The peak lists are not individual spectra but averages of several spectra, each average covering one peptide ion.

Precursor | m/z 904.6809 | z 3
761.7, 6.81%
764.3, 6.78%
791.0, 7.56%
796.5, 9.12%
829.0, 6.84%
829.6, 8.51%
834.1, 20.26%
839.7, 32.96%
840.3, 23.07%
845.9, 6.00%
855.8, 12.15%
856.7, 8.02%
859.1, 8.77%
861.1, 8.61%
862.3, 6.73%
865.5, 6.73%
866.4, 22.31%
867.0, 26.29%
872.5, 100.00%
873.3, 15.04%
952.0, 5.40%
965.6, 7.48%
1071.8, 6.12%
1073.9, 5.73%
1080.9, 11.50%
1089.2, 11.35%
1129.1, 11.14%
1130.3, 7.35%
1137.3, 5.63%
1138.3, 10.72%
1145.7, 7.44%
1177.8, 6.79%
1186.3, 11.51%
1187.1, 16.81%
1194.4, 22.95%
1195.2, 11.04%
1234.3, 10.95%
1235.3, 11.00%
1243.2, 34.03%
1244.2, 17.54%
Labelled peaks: 859.1 y(14)^2, 1071.8 y(18)^2, 1186.3 y(20)^2 +ND, 1243.2 y(21)^2 +L, 965.6 y(17)-98^2, 1137.3 y(20)-98^2, 872.5 precursor-98^3
Sequence: NILNDDGSS(ph)DGNDTDVHS(ph)MFDRK (35%); or NILNDDGS(ph)SDGNDTDVHS(ph)MFDRK (25%); or NILNDDGS(ph)S(ph)DGNDTDVHSMFDRK (10%); or NILNDDGSSDGNDT(ph)DVHS(ph)MFDRK (10%); or something unlisted (20%)

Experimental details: Sample: Plasmodium falciparum. The peptide ions were fragmented by CID. Fragment m/z values are accurate only to about 0.5.